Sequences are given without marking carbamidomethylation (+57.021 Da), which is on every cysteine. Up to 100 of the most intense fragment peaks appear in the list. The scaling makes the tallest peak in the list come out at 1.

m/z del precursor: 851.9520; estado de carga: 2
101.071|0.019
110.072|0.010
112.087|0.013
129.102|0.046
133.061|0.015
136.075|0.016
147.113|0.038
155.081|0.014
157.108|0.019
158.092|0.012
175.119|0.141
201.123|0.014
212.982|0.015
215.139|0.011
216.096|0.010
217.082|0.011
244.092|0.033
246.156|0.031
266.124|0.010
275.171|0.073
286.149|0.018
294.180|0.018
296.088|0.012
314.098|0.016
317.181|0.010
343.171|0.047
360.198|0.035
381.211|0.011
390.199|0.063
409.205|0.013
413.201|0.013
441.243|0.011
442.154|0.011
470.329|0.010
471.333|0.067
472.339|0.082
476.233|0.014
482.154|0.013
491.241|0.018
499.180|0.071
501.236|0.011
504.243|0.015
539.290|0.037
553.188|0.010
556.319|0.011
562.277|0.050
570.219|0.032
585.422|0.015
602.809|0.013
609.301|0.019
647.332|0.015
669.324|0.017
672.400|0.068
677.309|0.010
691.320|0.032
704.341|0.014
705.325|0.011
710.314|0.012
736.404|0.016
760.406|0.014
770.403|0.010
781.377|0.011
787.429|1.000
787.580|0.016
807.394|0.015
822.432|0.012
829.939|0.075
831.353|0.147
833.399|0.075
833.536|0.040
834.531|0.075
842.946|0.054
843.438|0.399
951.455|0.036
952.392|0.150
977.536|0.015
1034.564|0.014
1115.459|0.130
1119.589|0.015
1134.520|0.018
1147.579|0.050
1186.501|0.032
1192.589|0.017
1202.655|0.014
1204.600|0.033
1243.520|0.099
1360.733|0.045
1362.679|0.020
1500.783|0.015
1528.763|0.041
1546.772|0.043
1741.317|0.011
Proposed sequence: RGETGPAGPAGPVGPVGAR
Certainty: 99%
Formula: C72H119N25O23
Monoisotopic mass: 1701.8911 Da
Error: -0.9 ppm
Cleavages seen: 10 of 18
Source protein: Collagen alpha-1(I) chain (COL1A1, P02452)
Protein positions: 1066-1084
Order not fixed by the main ion series: G2-E3, T4-G5, P6-A7, P9-G11, P12-V13, P15-G17
Marked peaks: {"175.119": "y1 +R", "246.156": "y2 +A", "556.319": "y6", "977.536": "y11", "1034.564": "y12 +G", "1202.655": "y14 +PA", "1360.733": "y16 +TG", "1546.772": "y18 +GE", "343.171": "b3 +RGE", "501.236": "b5 +TG", "669.324": "b7 +PA", "951.455": "b11", "476.233": "b11^2", "1147.579": "b13 +PV", "1204.600": "b14 +G", "602.809": "b14^2", "1528.763": "b18", "157.108": "y1-18", "158.092": "y1-17", "286.149": "y3-17", "539.290": "y6-17", "1119.589": "a13", "1500.783": "a18", "842.946": "prec-18^2", "843.438": "prec-17^2", "112.087": "immonium R-17"}

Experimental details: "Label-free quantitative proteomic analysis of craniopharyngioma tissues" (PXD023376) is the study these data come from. Source organism: Homo sapiens. Sample conditions: material: tumor tissue; clinical group: adamantinomatous craniopharyngioma. The proteins had been digested by trypsin. The fragmentation method was HCD, and the measurements were made on Q Exactive Plus.